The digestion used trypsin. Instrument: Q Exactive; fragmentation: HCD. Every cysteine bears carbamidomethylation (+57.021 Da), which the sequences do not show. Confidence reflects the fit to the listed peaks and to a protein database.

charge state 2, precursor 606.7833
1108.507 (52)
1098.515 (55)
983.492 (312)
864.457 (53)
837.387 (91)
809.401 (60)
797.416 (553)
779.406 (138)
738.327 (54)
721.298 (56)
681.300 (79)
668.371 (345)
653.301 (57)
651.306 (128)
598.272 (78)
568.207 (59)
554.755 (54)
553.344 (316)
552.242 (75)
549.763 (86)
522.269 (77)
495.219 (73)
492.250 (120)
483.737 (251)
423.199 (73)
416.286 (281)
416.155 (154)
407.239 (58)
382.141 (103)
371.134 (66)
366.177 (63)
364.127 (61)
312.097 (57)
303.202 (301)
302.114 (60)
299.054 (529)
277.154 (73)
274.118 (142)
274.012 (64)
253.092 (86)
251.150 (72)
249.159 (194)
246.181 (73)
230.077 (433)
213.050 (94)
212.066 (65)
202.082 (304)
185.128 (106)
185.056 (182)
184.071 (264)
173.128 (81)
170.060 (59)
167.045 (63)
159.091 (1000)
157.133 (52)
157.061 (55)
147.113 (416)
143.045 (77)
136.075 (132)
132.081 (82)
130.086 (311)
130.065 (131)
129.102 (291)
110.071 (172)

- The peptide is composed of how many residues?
  Residue count: 10.

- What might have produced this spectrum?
  NDWEDHLGVK 0.99

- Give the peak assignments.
  y1+ = 147.113 | y2+ = 246.181 | y3+ = 303.202 | y4+ = 416.286 | y5+ = 553.344 | y6+ = 668.371 | y7+ = 797.416 | y8+ = 983.492 | y8++ = 492.250 | y9+ = 1098.515 | y9++ = 549.763 | b2+ = 230.077 | b3+ = 416.155 | y1-H2O+ = 129.102 | y1-NH3+ = 130.086 | y7-H2O+ = 779.406 | y8-NH3++ = 483.737 | b2-H2O+ = 212.066 | b2-NH3+ = 213.050 | a2+ = 202.082 | prec-NH3++ = 598.272 | internal-HL = 251.150 | internal-DH = 253.092 | internal-DW-CO = 274.118 | internal-DW = 302.114 | internal-DHL = 366.177 | internal-HLGV = 407.239 | internal-DHLG = 423.199 | internal-EDHL = 495.219 | immonium H = 110.071 | immonium W = 159.091